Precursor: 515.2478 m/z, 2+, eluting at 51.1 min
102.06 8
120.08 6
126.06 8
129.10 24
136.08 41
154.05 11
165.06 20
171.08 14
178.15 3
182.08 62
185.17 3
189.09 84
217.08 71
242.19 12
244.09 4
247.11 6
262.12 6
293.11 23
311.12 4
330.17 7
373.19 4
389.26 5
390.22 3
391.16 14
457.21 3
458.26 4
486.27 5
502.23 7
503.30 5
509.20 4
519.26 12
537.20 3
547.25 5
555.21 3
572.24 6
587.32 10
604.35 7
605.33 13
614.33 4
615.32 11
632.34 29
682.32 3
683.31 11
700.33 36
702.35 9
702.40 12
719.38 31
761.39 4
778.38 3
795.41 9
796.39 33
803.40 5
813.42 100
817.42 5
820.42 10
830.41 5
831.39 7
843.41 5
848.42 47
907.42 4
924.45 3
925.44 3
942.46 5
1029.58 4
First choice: SELKFNEY
Match confidence: 0.99
Could also be: none found
PTMs: none | Monoisotopic mass: 1028.4815 Da | Mass error: -0.4 ppm | Bond coverage: 7 of 7 | Source protein: Protein S100-A13 (S100A13, Q99584) | Residues: 69-76 | Observed mass: 1028.481 Da
Interpreted peaks:
* 182.08 = y(1)
* 311.12 = y(2)
* 572.24 = y(4)
* 700.33 = y(5)
* 813.42 = y(6)
* 942.46 = y(7)
* 217.08 = b(2)
* 330.17 = b(3)
* 458.26 = b(4)
* 605.33 = b(5)
* 719.38 = b(6)
* 848.42 = b(7)
* 293.11 = y(2)-18
* 555.21 = y(4)-17
* 682.32 = y(5)-18
* 683.31 = y(5)-17
* 795.41 = y(6)-18
* 796.39 = y(6)-17
* 924.45 = y(7)-18
* 925.44 = y(7)-17
* 587.32 = b(5)-18
* 702.35 = b(6)-17
* 830.41 = b(7)-18
* 831.39 = b(7)-17
* 189.09 = a(2)
* 820.42 = a(7)
* 242.19 = int(LK)
* 244.09 = int(NE)
* 262.12 = int(FN)
* 389.26 = int(LKF)
* 390.22 = int(KFN)
* 391.16 = int(FNE)
* 503.30 = int(LKFN)
* 519.26 = int(KFNE)
* 102.06 = imm E
* 120.08 = imm F
* 136.08 = imm Y

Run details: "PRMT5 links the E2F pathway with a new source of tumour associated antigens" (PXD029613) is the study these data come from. Sampled organism(s): Homo sapiens. Conditions of this sample: strain: HCT116; material: colon cancer cells. The peptides under study were measured in the absence of a protease digestion step. MS/MS acquired on Orbitrap Fusion Lumos.